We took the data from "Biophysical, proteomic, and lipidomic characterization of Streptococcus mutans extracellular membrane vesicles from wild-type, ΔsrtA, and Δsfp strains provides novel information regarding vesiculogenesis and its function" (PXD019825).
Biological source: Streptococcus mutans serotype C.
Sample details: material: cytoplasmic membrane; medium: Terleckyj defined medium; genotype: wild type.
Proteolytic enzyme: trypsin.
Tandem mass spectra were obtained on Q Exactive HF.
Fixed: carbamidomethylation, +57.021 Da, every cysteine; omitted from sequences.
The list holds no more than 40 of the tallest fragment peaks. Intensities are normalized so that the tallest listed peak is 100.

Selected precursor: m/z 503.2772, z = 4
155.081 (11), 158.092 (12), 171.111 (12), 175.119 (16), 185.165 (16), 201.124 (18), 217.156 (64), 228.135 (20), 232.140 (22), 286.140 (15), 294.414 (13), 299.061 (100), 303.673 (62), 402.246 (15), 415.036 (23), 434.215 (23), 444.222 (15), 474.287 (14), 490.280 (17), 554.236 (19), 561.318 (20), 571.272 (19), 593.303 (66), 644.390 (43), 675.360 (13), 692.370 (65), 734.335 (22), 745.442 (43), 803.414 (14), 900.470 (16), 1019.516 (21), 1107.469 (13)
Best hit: VQVEHPVTEFVTGIDIVK
Conf.: 90%
Modifications: none
Elemental formula: C92H148N22O28
Monoisotopic mass: 2009.0833 Da
Error: -1.8 ppm
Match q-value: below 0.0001
Order taken from the database: V1-Q2, V3-H5, P6-E9, F10-V11, G13-I14, D15-K18
Annotation: y4 474.287 | y6 644.390 | y7 745.442 | b2 228.135 | b5 593.303 | b9 1019.516 | internal GID 286.140